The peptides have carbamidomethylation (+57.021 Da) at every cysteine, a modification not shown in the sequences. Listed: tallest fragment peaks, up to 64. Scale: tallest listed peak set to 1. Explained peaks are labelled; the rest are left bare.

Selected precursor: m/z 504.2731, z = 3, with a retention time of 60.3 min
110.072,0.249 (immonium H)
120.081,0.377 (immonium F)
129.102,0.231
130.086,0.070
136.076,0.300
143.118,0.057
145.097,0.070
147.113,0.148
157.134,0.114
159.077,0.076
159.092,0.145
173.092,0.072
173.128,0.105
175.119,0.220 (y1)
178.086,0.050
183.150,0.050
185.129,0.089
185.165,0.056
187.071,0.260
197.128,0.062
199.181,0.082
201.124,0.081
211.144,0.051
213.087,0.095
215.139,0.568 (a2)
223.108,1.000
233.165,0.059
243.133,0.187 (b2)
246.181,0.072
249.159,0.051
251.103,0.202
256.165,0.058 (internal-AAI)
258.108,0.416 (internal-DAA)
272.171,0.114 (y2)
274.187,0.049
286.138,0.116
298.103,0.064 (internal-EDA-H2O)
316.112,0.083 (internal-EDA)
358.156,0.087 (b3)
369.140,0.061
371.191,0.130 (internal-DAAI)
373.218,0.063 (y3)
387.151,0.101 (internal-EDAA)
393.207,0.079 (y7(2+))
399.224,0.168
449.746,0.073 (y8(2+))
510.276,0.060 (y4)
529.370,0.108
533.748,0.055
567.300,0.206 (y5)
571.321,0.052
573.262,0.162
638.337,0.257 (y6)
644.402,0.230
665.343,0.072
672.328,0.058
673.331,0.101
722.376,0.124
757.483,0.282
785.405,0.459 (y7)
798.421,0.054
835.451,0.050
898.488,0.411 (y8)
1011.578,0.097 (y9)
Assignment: LEDAAILFAGHTPR
Certainty: very strong
Modifications: none | Error: +2.3 ppm | Explained intensity: 45% | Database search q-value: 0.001 | Species: Myxococcus xanthus | Neutral mass: 1509.797 Da | Residues whose order the peaks leave open: L1-E2

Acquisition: The biological source of the sample is Myxococcus xanthus DK 1622. The sample: strain: DK1622 derivative. Proteins were cut into peptides with trypsin. Instrument for these spectra: Q Exactive.